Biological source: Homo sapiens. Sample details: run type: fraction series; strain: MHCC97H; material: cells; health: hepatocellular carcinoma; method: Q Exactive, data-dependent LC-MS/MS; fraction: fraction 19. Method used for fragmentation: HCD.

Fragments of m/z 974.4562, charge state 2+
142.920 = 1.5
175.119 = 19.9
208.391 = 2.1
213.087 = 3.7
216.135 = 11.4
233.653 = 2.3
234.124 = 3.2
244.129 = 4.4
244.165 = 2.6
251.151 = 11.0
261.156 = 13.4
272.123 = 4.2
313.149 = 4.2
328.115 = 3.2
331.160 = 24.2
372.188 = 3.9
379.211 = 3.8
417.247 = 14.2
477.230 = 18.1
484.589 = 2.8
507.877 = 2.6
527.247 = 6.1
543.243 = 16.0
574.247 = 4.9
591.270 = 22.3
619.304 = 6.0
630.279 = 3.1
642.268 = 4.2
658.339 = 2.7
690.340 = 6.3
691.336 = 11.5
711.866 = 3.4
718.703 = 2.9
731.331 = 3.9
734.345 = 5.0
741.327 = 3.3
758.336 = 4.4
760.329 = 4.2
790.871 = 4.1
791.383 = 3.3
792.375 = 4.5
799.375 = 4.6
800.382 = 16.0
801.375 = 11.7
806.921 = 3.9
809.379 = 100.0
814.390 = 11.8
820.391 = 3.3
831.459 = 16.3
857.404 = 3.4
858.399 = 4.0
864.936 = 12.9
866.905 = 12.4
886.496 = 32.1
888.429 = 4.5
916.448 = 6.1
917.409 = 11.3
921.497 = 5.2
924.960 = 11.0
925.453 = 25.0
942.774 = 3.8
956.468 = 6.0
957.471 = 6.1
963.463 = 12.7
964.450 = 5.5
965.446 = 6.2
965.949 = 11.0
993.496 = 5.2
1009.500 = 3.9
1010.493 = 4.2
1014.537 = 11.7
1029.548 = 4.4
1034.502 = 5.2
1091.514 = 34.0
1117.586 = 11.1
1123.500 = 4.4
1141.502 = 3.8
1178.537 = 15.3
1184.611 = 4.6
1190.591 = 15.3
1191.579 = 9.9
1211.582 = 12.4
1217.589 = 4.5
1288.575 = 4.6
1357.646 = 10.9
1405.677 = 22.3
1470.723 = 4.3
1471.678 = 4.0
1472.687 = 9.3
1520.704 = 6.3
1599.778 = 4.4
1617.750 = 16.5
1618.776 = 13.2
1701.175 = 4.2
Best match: SKDPN[+0.9840]SQVGAC[+57.0215]IVNSENK
Estimated confidence: near certain, 99%
Modified residues: deamidation on N5 and carbamidomethylation on C11; Elemental formula: C78H130N24O32S; Calculated monoisotopic mass: 1946.9004 Da; Precursor mass error: -1.3 ppm; Protein's organism: Homo sapiens; Precursor neutral mass: 1946.898 Da
Identified fragments: internal DP (213.087), b2 (216.135), y2-NH3 (244.129), y2 (261.156), b3-H2O (313.149), internal DPN[+0.9840] (328.115), b3 (331.160), y3-H2O (372.188), y4 (477.230), internal PN[+0.9840]SQV (527.247), b5 (543.243), y5-NH3 (574.247), y5 (591.270), b6 (630.279), y6 (690.340), b7 (758.336), y15-H2O(2+) (800.382), y15(2+) (809.379), b8 (857.404), y16(2+) (866.905), y8 (963.463), precursor-H2O(2+) (965.446), precursor-NH3(2+) (965.949), y9 (1034.502), y10 (1091.514), y11 (1190.591), b13 (1357.646), y13 (1405.677), b14 (1471.678), y14 (1520.704), y15 (1617.750)